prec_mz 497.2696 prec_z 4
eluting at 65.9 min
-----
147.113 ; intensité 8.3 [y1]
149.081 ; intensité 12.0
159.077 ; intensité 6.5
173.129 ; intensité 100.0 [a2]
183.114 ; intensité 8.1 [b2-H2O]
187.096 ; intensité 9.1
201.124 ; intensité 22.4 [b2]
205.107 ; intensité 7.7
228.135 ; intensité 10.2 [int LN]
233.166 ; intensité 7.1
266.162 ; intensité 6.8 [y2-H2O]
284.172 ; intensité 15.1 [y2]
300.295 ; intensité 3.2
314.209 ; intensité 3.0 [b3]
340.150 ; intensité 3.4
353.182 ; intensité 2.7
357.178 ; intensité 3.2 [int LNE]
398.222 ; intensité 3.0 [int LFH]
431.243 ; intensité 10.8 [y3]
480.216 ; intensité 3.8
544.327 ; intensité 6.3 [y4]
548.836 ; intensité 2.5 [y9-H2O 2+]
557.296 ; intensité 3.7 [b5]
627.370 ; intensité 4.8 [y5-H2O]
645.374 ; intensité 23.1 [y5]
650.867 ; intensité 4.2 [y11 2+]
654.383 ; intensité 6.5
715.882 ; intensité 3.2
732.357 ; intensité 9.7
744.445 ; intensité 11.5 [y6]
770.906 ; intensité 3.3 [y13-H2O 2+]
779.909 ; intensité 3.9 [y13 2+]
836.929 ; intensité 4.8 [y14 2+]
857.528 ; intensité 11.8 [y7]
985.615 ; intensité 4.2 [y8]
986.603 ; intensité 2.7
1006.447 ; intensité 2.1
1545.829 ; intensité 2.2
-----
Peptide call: SLLNEEADEKLVTLFHK
Confidence in the match: firm, 99%
PTMs: none
Chemical formula: C89H144N22O29
Calculated mass: 1985.0470 Da
Precursor mass error: +1.2 ppm
Matched intensity: 77%
Bond coverage: 13 of 16
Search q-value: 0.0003
From protein: DNA mismatch repair protein (PF3D7_0505500, Q8I447)
Neutral mass: 1985.049 Da
Residues whose order the peaks leave open: S1-L2, A7-E9

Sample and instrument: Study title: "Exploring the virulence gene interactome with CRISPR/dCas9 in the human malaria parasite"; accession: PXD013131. Origin (species): Plasmodium falciparum 3D7. Sample conditions: strain: 3D7. The peptides result from digestion with trypsin. The mass spectrometer used was Q Exactive HF-X, with HCD as the fragmentation method.